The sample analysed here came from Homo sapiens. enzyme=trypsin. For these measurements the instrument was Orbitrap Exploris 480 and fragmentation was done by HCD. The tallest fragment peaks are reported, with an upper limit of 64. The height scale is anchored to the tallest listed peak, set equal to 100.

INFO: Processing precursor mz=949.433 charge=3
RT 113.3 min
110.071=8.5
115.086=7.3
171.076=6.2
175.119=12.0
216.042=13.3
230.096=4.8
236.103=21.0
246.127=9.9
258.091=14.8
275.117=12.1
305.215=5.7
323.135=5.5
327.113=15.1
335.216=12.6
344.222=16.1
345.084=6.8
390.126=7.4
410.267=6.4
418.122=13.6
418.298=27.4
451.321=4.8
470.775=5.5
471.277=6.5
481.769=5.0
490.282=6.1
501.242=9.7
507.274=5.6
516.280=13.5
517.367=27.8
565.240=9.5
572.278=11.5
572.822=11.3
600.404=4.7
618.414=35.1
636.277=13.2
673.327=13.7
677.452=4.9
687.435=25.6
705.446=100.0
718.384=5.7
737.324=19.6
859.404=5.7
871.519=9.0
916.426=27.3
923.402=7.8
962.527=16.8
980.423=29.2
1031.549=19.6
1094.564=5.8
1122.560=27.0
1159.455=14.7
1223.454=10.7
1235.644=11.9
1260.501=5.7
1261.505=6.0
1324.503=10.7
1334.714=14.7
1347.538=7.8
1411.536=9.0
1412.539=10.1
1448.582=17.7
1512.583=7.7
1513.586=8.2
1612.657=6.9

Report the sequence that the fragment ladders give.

The precursor sits at m/z 949.433 with charge 3+, so the neutral mass is 2845.277 Da.

Reading from the C-terminal end, the y series starts at water plus a proton (19.018):
y1 175.119: +156.101 = R
y? 565.240: +390.121 = a stretch that the mass alone does not identify
y? 636.277: +71.037 = A
y? 737.324: +101.047 = T
y? 923.402: +186.078 = W
y? 980.423: +57.021 = G
y? 1223.454: +243.031 = Y(+79.97)
y? 1324.503: +101.049 = T
y? 1411.536: +87.033 = S
y? 1512.583: +101.047 = T
Remaining mass between the last y ion and MH+: 1333.70 = a stretch that the mass alone does not identify

b-ion series, N-terminus onward, starting at 1.007 (a proton):
b1 418.298: +417.291 = L/I with the terminal +304.21
b2 517.367: +99.069 = V
b3 618.414: +101.047 = T
b4 705.446: +87.032 = S
b6 962.527: +257.081 = a gap that may be C(+57.02) + P (this step gives no order)
b7 1122.560: +160.033 = C(+57.02)
b8 1235.644: +113.084 = L/I
b9 1334.714: +99.070 = V

Sequence with mass gaps: [TMTpro]-LVTS<gap 257.081>C[Carbamidomethyl]LVTSTY[Phospho]GWTA<gap 390.121>R. Mass does not tell L from I, so L stands for either.

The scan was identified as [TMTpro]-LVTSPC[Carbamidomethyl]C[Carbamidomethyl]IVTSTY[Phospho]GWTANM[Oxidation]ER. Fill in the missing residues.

- PC[Carbamidomethyl]: calculated 257.083, observed 257.081
- NM[Oxidation]E: calculated 390.121, observed 390.121
Peptide mass: 2845.281 Da (calculated).

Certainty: 99%
Peak labels:
* 175.119 = y1
* 216.042 = Y(ph) immonium
* 230.096 = int(PC[Carbamidomethyl]-CO)
* 258.091 = int(PC[Carbamidomethyl])
* 305.215 = intact tag
* 345.084 = int(TY[Phospho])
* 418.122 = int(PC[Carbamidomethyl]C[Carbamidomethyl])
* 418.298 = b1
* 501.242 = y4-CH4SO
* 517.367 = b2
* 565.240 = y4
* 572.278 = y5-CH4SO
* 600.404 = b3-H2O
* 618.414 = b3
* 636.277 = y5
* 673.327 = y6-CH4SO
* 677.452 = a4
* 687.435 = b4-H2O
* 705.446 = b4
* 737.324 = y6
* 859.404 = y7-CH4SO
* 916.426 = y8-CH4SO
* 923.402 = y7
* 962.527 = b6
* 980.423 = y8
* 1094.564 = a7
* 1122.560 = b7
* 1159.455 = y9-CH4SO
* 1223.454 = y9
* 1235.644 = b8
* 1260.501 = y10-CH4SO
* 1261.505 = y10-CH4SO M+1
* 1324.503 = y10
* 1334.714 = b9
* 1347.538 = y11-CH4SO
* 1411.536 = y11
* 1412.539 = y11 M+1
* 1448.582 = y12-CH4SO
* 1512.583 = y12
* 1513.586 = y12 M+1